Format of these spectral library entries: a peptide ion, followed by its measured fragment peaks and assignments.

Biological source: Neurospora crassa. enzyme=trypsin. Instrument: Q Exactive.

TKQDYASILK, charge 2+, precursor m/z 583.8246
101.072, 4% [Imm-Q]
102.056, 4%
104.053, 3%
110.072, 21%
112.087, 3%
115.087, 4%
120.081, 14%
129.103, 100% [y1-H2O]
130.087, 12% [y1-NH3]
136.076, 24% [Imm-Y]
143.118, 3%
147.113, 16% [y1]
155.118, 6%
167.082, 3%
173.129, 7%
175.119, 14%
183.113, 4%
185.129, 4%
201.124, 6%
212.139, 5% [b2-H2O]
226.119, 4%
230.150, 10% [b2]
240.135, 4%
242.151, 4%
244.095, 3%
260.197, 9% [y2]
272.172, 3%
285.157, 3%
339.167, 3%
358.211, 3% [b3]
419.156, 4%
428.224, 4%
460.313, 4% [y4]
527.305, 3%
529.288, 7%
530.191, 3%
809.439, 4% [y7]
920.478, 4% [y8-NH3]
935.454, 4%
937.504, 4% [y8]
Assignment confidence: 0.99

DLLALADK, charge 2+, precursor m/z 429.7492
110.072, 6%
120.081, 11%
129.102, 18% [y1-H2O]
130.086, 6% [y1-NH3]
132.081, 4%
136.076, 4%
141.102, 5%
147.113, 17% [y1]
156.102, 3%
157.134, 11% [int(LA-CO)]
159.091, 4%
167.081, 3%
171.092, 5%
173.129, 4%
175.119, 9%
183.113, 10%
185.128, 19% [int(LA)]
187.086, 6%
197.129, 3%
199.086, 2%
201.123, 100% [a2]
226.119, 5%
229.118, 21% [b2]
230.128, 5%
244.130, 4% [y2-H2O]
256.167, 4% [int(ALA)]
262.139, 24% [y2]
278.152, 5%
285.134, 2%
298.213, 7% [int(LLA)]
300.155, 5% [int(LAD)]
333.177, 20% [y3]
338.180, 4%
371.191, 3% [int(ALAD)]
401.285, 3%
446.260, 13% [y4]
474.273, 3%
517.298, 24% [y5]
601.364, 12%
630.382, 21% [y6]
Assignment confidence: 0.99

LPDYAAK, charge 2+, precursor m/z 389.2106
110.071, 13%
112.087, 8%
116.071, 9%
129.102, 100% [y1-H2O]
130.086, 30% [y1-NH3]
136.076, 23% [Imm-Y]
141.102, 7%
147.113, 33% [y1]
158.092, 9%
175.119, 38%
183.149, 9% [a2]
185.092, 10%
187.144, 7%
197.165, 12%
200.139, 8% [y2-H2O]
201.123, 8% [y2-NH3]
213.087, 38%
218.150, 29% [y2]
228.134, 7%
234.144, 10%
235.107, 8%
251.101, 9%
279.096, 12%
289.133, 4%
289.187, 25% [y3]
332.668, 43% [y6 2+]
348.154, 4%
350.133, 20% [int(DYA)]
376.150, 34% [int(PDY)]
419.193, 13%
447.187, 27% [int(PDYA)]
452.249, 39% [y4]
490.228, 12%
518.221, 10% [int(PDYAA)]
533.285, 17%
534.288, 34%
567.277, 42% [y5]
646.367, 4%
647.373, 32%
664.329, 36% [y6]
Assignment confidence: 0.99